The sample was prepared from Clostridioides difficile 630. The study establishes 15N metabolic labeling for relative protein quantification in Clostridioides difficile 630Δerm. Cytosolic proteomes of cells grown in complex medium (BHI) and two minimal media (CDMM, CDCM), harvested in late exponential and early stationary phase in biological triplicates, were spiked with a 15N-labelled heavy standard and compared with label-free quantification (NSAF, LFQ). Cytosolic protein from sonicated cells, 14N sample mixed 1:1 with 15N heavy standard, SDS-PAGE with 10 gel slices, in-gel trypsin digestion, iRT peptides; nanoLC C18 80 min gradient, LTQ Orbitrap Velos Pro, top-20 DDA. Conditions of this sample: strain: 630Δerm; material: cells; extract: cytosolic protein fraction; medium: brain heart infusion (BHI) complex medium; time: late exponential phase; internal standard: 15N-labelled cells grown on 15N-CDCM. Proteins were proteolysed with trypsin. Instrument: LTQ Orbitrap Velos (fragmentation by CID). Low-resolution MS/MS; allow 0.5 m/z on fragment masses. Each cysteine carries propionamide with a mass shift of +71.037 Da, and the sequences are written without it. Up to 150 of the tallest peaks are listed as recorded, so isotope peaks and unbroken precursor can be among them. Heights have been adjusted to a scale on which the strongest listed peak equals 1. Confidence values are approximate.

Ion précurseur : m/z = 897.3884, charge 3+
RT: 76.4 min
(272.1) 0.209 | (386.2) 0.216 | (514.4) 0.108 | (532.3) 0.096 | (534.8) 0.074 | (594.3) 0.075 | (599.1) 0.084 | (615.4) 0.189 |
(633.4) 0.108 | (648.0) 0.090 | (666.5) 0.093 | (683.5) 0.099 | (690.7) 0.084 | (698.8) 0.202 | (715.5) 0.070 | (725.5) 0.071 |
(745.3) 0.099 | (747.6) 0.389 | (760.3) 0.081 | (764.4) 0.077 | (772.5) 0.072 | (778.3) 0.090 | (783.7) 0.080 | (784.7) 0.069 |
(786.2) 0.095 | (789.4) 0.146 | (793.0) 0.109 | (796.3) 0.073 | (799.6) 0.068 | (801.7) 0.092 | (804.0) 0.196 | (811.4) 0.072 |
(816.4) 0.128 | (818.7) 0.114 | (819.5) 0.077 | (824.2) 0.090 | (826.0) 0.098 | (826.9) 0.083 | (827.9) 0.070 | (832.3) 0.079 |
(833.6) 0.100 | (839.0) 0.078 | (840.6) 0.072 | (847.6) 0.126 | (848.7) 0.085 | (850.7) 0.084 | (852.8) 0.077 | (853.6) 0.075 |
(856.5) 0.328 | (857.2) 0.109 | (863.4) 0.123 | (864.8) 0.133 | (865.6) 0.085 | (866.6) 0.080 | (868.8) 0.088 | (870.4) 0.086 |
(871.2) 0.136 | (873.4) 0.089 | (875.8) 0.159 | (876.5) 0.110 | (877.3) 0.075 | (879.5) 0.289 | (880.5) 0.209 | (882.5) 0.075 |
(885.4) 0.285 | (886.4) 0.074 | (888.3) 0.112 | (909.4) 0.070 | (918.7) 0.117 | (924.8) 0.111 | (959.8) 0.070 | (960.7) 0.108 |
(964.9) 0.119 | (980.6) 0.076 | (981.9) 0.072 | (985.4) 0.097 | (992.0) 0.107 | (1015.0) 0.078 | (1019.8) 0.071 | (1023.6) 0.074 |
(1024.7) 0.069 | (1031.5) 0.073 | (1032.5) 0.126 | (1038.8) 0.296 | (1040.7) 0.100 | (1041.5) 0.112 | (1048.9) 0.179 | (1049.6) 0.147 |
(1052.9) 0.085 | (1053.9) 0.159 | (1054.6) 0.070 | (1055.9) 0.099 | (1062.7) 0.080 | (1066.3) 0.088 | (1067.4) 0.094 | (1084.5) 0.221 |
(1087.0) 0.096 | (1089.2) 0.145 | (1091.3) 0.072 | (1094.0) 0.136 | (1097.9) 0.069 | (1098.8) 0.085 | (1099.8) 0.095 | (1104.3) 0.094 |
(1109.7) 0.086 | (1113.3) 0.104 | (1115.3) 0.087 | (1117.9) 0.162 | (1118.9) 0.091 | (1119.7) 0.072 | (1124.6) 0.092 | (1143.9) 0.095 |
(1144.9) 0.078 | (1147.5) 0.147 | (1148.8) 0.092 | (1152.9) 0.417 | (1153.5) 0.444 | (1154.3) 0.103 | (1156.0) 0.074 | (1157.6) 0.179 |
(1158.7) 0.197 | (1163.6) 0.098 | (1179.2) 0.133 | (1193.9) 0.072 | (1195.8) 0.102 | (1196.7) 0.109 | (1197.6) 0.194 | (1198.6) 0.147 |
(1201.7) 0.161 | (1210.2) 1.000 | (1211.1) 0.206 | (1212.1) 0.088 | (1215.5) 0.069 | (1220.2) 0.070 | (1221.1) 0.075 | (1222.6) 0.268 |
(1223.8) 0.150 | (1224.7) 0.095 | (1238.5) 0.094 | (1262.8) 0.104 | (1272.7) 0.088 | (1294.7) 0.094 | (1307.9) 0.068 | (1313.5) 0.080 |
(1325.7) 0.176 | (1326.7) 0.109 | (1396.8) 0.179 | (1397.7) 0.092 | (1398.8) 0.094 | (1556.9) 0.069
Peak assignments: y2 +PR at 272.1 | y5 +GAN at 514.4 | y6 +T at 615.4 | y7 +C at 789.4 | y9 +DQ at 1032.5 | y10 +D at 1147.5 | y11 +F at 1294.7 | y11^2 at 648.0 | y12^2 +A at 683.5 | y13^2 +Q at 747.6 | y14^2 +I at 804.0 | y15^2 +V at 853.6 | y19^2 at 1097.9 | b6 at 725.5 | b8 +EM at 985.4 | b9 +V at 1084.5 | b10 +I at 1197.6 | b11 +Q at 1325.7 | b12 +A at 1396.8 | b12^2 at 698.8 | b17^2 at 1038.8 | b20^2 +TGA at 1152.9 | b21^2 +N at 1210.2 | b11 M+1 at 1326.7 | b12 M+1 at 1397.7
Leading candidate: FM(ox)DSIDEMVIQAFDDQCTGANPR
Confidence in the match: moderate
Could also be: FMDSIDEM(ox)VIQAFDDQCTGANPR, very low
The peaks do not settle the modification site.
From protein: Aldehyde-alcohol dehydrogenase (adhE1, Q184F6)
Position in protein: 827-849
Species: Clostridioides difficile